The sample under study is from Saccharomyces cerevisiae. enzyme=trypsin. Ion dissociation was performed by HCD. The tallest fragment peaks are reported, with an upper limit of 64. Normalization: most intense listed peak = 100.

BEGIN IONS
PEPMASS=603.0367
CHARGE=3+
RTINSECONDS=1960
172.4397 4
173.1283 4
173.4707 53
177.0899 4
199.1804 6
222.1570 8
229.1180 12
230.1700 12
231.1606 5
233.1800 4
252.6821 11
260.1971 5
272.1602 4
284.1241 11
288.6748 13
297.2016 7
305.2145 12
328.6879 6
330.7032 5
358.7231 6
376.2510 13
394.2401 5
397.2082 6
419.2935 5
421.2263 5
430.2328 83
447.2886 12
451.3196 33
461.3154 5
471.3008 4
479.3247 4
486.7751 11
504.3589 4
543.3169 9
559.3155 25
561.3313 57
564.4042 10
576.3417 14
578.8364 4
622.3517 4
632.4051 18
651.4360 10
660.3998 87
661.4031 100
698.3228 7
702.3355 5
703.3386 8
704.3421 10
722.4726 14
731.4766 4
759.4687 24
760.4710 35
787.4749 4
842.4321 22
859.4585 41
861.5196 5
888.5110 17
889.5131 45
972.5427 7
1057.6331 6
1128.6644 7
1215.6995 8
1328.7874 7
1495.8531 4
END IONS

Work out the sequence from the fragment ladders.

At charge 3+, a precursor m/z of 603.0367 gives a neutral mass of 1806.088 Da.

Beginning at water plus a proton (19.018), read the y ions from the C-terminus:
y1 451.3196: +432.3018 = K(+304.21)
y2 564.4042: +113.0846 = L/I
y3 651.4360: +87.0318 = S
y4 722.4726: +71.0366 = A
MH+ - last y ion: 1084.62 = a gap that this step does not resolve

b ladder from the N-terminus, baseline proton = 1.007:
b1 461.3154: +460.3081 = R with the terminal +304.21
b2 576.3417: +115.0263 = D
b ion 859.4585: +283.1168 = a gap, perhaps P + W
b ion 972.5427: +113.0842 = L/I

Across the two ladders, b 972.5427 to the complement of y 722.4726: 113.09 = L/I

These singly charged ions give only part of the sequence: (+304.21)-RD[gap 283.1168]LLASLK(+304.21). Mass does not tell L from I, so L stands for either.

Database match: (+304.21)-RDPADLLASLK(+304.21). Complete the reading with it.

Gap 283.1168 -> PAD (283.117)
Calculated mass 1806.082 Da; observed 1806.088 Da.

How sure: 99%
Explained peaks: 430.2328 b5++; 859.4585 b5; 451.3196 y1; 559.3155 b2-NH3; 842.4321 b5-NH3; 722.4726 y4; 576.3417 b2; 288.6748 b2++; 305.2145 cleaved tag; 284.1241 int. DPA; 486.7751 b6++; 564.4042 y2; 651.4360 y3; 543.3169 b7++; 972.5427 b6; 328.6879 b3-NH3++; 397.2082 int. PADL; 421.2263 b5-H2O++; 231.1606 b1++; 461.3154 b1; 272.1602 int. LAS; 622.3517 b9++; 578.8364 b8++